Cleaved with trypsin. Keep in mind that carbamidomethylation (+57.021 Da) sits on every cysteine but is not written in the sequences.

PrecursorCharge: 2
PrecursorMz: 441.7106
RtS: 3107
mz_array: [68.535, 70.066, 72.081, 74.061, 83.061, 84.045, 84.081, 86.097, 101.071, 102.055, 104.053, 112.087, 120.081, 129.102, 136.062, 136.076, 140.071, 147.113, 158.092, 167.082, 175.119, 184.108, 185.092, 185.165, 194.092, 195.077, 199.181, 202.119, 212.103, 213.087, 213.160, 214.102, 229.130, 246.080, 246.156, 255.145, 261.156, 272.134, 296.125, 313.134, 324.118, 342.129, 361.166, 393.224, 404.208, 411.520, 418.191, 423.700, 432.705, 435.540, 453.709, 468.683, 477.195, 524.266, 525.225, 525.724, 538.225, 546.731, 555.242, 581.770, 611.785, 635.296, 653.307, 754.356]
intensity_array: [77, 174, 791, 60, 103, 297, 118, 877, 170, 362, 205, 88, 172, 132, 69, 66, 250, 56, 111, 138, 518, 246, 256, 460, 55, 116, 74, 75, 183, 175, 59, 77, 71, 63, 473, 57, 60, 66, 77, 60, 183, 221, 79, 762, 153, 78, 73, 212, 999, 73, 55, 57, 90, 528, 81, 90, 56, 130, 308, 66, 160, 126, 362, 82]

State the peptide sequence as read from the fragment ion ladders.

Precursor m/z 441.7106, charge 2+, neutral mass 881.407 Da.

The y ions, taken from the C-terminus, build up from water plus a proton (19.018):
y1 175.119: +156.101 = R
y2 246.156: +71.037 = A
y3 393.224: +147.068 = F
y4 524.266: +131.042 = M
y5 653.307: +129.041 = E
y6 754.356: +101.049 = T
The whole peptide (MH+) lies 128.06 above the last y ion, matching Q

QTEMFAR, calculated mass 881.407 Da, is the peptide that was matched.

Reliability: 99%
Annotated peaks:
y1	175.119
y2	246.156
y3	393.224
y4	524.266
y5	653.307
y6	754.356
y1-NH3	158.092
y2-NH3	229.130
y5-H2O	635.296
b2-H2O	212.103
b2-NH3	213.087
b3-NH3	342.129
a1	101.071
a2	202.119
precursor-H2O^2+	432.705
immonium T	74.061
immonium E-H2O	84.045
immonium E	102.055
immonium M	104.053
immonium R-NH3	112.087
immonium F	120.081